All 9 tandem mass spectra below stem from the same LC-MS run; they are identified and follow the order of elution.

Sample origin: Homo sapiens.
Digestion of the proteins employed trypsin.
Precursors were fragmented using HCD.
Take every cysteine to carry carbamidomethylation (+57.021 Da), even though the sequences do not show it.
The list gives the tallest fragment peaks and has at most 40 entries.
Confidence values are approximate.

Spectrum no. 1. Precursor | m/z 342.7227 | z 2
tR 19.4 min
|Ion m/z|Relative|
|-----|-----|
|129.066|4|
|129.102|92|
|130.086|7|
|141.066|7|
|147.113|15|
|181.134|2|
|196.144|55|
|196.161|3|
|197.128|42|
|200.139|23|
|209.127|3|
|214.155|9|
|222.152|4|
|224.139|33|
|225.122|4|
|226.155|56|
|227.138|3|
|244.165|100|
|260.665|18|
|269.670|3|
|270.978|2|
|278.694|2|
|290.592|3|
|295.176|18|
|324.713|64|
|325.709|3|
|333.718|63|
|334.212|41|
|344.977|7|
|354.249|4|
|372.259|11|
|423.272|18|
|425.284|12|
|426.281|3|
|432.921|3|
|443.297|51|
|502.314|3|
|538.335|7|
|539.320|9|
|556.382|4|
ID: QLAKPK (almost certain)
Labelled peaks:
* 129.102 = y1-H2O
* 130.086 = y1-NH3
* 147.113 = y1
* 200.139 = AK internal
* 214.155 = a2
* 222.152 = y4²⁺
* 224.139 = b2-H2O
* 225.122 = b2-NH3
* 226.155 = y2-H2O
* 227.138 = y2-NH3
* 244.165 = y2
* 260.665 = b5-H2O²⁺
* 269.670 = b5²⁺
* 278.694 = y5²⁺
* 295.176 = b3-H2O
* 333.718 = parent-H2O²⁺
* 334.212 = parent-NH3²⁺
* 354.249 = y3-H2O
* 372.259 = y3
* 423.272 = b4-H2O
* 425.284 = y4-H2O
* 443.297 = y4
* 538.335 = b5
* 556.382 = y5

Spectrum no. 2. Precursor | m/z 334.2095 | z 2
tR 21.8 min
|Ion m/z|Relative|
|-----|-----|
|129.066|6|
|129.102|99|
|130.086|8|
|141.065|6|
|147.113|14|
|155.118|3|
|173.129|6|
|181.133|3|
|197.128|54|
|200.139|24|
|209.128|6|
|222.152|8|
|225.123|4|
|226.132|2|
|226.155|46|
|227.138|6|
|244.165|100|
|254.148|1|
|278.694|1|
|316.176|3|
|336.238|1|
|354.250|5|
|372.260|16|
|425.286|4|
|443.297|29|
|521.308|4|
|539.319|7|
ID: [Gln->pyro-Glu]-QLAKPK (almost certain)
Labelled peaks:
* 129.102 = y1-H2O
* 130.086 = y1-NH3
* 147.113 = y1
* 197.128 = a2
* 200.139 = AK internal
* 222.152 = y4²⁺
* 225.123 = b2
* 226.155 = y2-H2O
* 227.138 = y2-NH3
* 244.165 = y2
* 278.694 = y5²⁺
* 354.250 = y3-H2O
* 372.260 = y3
* 425.286 = y4-H2O
* 443.297 = y4
* 521.308 = b5

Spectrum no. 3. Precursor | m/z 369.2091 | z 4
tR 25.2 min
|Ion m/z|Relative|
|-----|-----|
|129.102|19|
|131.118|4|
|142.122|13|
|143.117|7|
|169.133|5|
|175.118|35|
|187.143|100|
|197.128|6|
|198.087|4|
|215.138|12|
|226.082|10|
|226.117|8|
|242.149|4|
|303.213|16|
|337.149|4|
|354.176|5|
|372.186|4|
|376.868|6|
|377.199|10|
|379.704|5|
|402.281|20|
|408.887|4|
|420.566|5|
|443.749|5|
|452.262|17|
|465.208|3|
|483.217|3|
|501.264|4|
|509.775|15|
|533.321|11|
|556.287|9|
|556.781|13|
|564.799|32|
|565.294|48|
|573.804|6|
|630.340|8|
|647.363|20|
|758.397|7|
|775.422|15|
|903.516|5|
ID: ITLQDKQNMVKR (almost certain)
Labelled peaks:
* 175.118 = y1
* 187.143 = a2
* 197.128 = b2-H2O
* 215.138 = b2
* 242.149 = LQ internal
* 303.213 = y2
* 372.186 = QDK internal
* 379.704 = y6-NH3²⁺
* 402.281 = y3
* 420.566 = y10³⁺
* 443.749 = y7-NH3²⁺
* 452.262 = y7²⁺
* 501.264 = y8-NH3²⁺
* 509.775 = y8²⁺
* 533.321 = y4
* 564.799 = y9-H2O²⁺
* 565.294 = y9-NH3²⁺
* 573.804 = y9²⁺
* 630.340 = y10²⁺
* 647.363 = y5
* 758.397 = y6-NH3
* 775.422 = y6
* 903.516 = y7

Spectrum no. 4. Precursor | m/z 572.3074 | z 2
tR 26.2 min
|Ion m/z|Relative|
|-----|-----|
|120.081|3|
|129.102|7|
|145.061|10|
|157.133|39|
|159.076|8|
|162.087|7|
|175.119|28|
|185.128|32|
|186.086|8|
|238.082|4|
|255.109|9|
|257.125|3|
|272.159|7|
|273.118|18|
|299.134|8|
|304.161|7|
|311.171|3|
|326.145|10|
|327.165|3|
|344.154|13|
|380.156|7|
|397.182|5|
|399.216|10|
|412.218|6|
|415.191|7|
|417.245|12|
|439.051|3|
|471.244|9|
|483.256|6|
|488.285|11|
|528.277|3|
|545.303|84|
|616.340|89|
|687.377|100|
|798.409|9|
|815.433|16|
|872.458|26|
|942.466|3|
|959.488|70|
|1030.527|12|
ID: LASGQAAGALER (almost certain)
Labelled peaks:
* 145.061 = SG internal
* 157.133 = a2
* 159.076 = AS internal
* 175.119 = y1
* 185.128 = b2
* 186.086 = GQ internal
* 255.109 = SGQ-H2O internal
* 257.125 = GQA internal
* 272.159 = b3
* 273.118 = SGQ internal
* 304.161 = y2
* 311.171 = b4-H2O
* 344.154 = ASGQ internal
* 399.216 = y8-H2O²⁺
* 417.245 = y3
* 471.244 = y10-H2O²⁺
* 488.285 = y4
* 528.277 = b6
* 545.303 = y5
* 616.340 = y6
* 687.377 = y7
* 798.409 = y8-NH3
* 815.433 = y8
* 872.458 = y9
* 942.466 = y10-NH3
* 959.488 = y10
* 1030.527 = y11

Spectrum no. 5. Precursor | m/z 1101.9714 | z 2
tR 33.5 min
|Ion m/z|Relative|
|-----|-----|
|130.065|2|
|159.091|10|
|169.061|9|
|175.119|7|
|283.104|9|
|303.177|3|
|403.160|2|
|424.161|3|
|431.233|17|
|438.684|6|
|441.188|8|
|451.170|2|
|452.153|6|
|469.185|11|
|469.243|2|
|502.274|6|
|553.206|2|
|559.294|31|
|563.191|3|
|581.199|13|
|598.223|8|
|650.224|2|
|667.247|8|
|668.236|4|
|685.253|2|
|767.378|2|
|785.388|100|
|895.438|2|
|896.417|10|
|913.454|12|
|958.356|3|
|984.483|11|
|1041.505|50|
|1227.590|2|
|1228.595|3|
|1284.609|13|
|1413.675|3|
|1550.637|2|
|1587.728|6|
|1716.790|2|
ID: [Acetyl]-SGNWESSEGWGAQPEGAGAQR (almost certain)
Labelled peaks:
* 159.091 = imm. W
* 169.061 = b2-H2O
* 175.119 = y1
* 283.104 = b3-H2O
* 303.177 = y2
* 403.160 = WES internal
* 431.233 = y4
* 469.185 = b4-H2O
* 502.274 = y5
* 559.294 = y6
* 598.223 = b5-H2O
* 685.253 = b6-H2O
* 767.378 = y8-H2O
* 785.388 = y8
* 895.438 = y9-H2O
* 896.417 = y9-NH3
* 913.454 = y9
* 958.356 = b9-H2O
* 984.483 = y10
* 1041.505 = y11
* 1227.590 = y12
* 1228.595 = y12 isotope
* 1284.609 = y13
* 1587.728 = y16

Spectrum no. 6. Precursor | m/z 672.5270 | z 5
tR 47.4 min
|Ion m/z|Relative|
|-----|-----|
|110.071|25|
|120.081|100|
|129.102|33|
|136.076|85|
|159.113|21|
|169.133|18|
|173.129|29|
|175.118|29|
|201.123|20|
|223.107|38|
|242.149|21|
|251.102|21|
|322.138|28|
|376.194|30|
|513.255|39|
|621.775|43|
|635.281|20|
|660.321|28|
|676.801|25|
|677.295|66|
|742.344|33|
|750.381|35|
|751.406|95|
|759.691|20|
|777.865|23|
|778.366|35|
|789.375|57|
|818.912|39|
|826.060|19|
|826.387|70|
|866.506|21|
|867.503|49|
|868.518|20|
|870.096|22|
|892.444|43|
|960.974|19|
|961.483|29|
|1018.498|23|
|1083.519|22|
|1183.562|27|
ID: VSIMSYALQAEMNHFHSNRIYDYNSVIR (highly likely)
Labelled peaks:
* 110.071 = imm. H
* 120.081 = imm. F
* 136.076 = imm. Y
* 159.113 = a2
* 173.129 = SI-CO internal
* 175.118 = y1
* 201.123 = SI internal
* 223.107 = SY-CO internal
* 242.149 = LQ internal
* 251.102 = SY internal
* 322.138 = SYA internal
* 750.381 = y12²⁺
* 751.406 = y6
* 789.375 = y19³⁺
* 818.912 = y13²⁺
* 892.444 = y14²⁺
* 960.974 = y15²⁺
* 961.483 = y15²⁺ isotope
* 1083.519 = y17²⁺
* 1183.562 = y19²⁺

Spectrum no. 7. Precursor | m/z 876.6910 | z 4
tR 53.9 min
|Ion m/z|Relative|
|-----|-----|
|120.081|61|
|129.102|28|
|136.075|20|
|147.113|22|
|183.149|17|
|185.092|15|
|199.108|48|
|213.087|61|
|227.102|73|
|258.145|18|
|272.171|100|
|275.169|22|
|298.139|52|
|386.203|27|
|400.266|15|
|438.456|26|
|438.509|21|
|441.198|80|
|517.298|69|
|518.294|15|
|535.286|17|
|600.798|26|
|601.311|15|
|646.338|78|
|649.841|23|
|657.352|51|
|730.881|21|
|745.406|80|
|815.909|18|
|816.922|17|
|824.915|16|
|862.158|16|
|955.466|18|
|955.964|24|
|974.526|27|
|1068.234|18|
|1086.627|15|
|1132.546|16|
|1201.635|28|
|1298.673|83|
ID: KAERDELAGVMIFSTMEPEAPDLDLVEIEQK (highly likely)
Labelled peaks:
* 120.081 = imm. F
* 129.102 = y1-H2O
* 147.113 = y1
* 185.092 = PD-CO internal
* 199.108 = EP-CO internal
* 213.087 = PD internal
* 227.102 = EP internal
* 258.145 = y2-NH3
* 275.169 = y2
* 298.139 = PEA internal
* 386.203 = y3-H2O
* 441.198 = PDLD internal
* 517.298 = y4
* 535.286 = b10²⁺
* 600.798 = b11²⁺
* 601.311 = y10²⁺
* 646.338 = y5
* 649.841 = y11²⁺
* 657.352 = b12²⁺
* 730.881 = b13²⁺
* 745.406 = y6
* 815.909 = b15-H2O²⁺
* 824.915 = b15²⁺
* 1201.635 = y10
* 1298.673 = y11

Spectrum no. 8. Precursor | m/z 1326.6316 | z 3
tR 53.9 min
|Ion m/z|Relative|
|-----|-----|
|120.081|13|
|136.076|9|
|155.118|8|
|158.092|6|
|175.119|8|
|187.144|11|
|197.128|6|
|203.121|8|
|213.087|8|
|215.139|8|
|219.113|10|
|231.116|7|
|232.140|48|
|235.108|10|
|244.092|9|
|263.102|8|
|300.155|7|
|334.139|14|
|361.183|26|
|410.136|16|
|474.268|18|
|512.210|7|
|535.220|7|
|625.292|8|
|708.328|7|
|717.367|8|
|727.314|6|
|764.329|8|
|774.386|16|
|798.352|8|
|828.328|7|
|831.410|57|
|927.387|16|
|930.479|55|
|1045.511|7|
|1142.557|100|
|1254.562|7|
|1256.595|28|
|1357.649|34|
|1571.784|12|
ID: VMYDFAAEPGNNELTVNEGEIITITNPDVGGGWLEGR (highly likely)
Labelled peaks:
* 120.081 = imm. F
* 136.076 = imm. Y
* 158.092 = y1-NH3
* 175.119 = y1
* 187.144 = LT-CO internal
* 197.128 = LT-H2O internal
* 203.121 = a2
* 213.087 = PD internal
* 215.139 = LT internal
* 219.113 = FA internal
* 231.116 = b2
* 232.140 = y2
* 235.108 = DF-CO internal
* 244.092 = NE internal
* 263.102 = DF internal
* 300.155 = GEI internal
* 334.139 = DFA internal
* 361.183 = y3
* 410.136 = MYD internal
* 474.268 = y4
* 512.210 = PGNNE internal
* 625.292 = PGNNEL internal
* 717.367 = y6
* 727.314 = b6
* 774.386 = y7
* 798.352 = b7
* 831.410 = y8
* 927.387 = b8
* 930.479 = y9
* 1045.511 = y10
* 1142.557 = y11
* 1256.595 = y12
* 1357.649 = y13
* 1571.784 = y15

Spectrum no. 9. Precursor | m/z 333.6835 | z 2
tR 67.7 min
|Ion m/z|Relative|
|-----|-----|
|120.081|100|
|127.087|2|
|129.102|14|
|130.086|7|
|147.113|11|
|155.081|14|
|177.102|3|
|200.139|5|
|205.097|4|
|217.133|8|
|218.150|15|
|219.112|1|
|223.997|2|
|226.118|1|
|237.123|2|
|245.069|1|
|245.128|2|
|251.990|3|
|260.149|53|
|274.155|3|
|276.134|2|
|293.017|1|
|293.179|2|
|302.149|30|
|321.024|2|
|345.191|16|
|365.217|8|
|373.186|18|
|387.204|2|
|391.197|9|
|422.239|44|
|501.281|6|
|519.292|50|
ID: FPGFAK (almost certain)
Labelled peaks:
* 120.081 = imm. F
* 127.087 = PG-CO internal
* 129.102 = y1-H2O
* 130.086 = y1-NH3
* 147.113 = y1
* 155.081 = PG internal
* 177.102 = GF-CO internal
* 200.139 = y2-H2O
* 205.097 = GF internal
* 217.133 = a2
* 218.150 = y2
* 219.112 = FA internal
* 245.128 = b2
* 260.149 = y5²⁺
* 274.155 = a3
* 276.134 = GFA internal
* 302.149 = b3
* 365.217 = y3
* 373.186 = PGFA internal
* 422.239 = y4
* 519.292 = y5